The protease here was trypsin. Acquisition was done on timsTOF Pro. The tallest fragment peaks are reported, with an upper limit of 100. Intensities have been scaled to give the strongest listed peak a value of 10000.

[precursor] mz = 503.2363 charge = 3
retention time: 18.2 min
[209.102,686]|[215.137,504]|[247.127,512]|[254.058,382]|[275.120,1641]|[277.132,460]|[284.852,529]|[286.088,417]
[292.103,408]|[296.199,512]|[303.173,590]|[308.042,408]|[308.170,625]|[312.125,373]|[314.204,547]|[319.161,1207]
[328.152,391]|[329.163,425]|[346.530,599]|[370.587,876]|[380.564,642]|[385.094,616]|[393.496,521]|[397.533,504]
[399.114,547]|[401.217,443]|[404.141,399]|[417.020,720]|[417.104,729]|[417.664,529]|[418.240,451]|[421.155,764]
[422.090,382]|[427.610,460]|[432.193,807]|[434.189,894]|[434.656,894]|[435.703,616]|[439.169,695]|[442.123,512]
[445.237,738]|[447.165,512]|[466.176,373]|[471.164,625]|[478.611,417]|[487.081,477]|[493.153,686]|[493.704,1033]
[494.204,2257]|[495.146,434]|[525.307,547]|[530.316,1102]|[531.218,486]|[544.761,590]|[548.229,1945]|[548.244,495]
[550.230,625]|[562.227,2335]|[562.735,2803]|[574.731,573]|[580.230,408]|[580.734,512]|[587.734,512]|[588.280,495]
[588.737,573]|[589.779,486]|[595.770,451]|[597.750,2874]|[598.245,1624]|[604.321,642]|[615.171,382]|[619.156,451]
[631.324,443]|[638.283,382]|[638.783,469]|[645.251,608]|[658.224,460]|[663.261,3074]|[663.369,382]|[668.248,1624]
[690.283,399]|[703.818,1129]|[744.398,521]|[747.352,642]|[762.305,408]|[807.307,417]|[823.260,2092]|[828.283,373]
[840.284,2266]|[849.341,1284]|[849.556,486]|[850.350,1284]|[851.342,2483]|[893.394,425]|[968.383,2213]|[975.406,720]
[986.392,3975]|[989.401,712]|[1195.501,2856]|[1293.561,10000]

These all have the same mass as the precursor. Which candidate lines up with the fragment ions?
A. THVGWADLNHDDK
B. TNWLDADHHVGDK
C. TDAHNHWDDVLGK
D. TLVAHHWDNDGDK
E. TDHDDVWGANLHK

The peptide is TLVAHHWDNDGDK (D). Compare the matched b and y ions: 1 for A, 2 for B, 1 for C, 13 for D and 1 for E.

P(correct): 99%
Peak annotations:
m/z 215.137: b2
m/z 296.199: b3-18
m/z 308.170: internal VAH
m/z 314.204: b3
m/z 319.161: y3
m/z 434.189: y4
m/z 439.169: internal HWD
m/z 493.704: y8(2+)
m/z 548.229: y5
m/z 562.227: y9(2+)
m/z 588.737: y10-18(2+)
m/z 597.750: y10(2+)
m/z 638.283: y11-18(2+)
m/z 638.783: y11-17(2+)
m/z 645.251: y6-18
m/z 663.261: y6
m/z 703.818: y12(2+)
m/z 849.341: y7
m/z 850.350: y7 M+1
m/z 968.383: y8-18
m/z 986.392: y8
m/z 1293.561: y11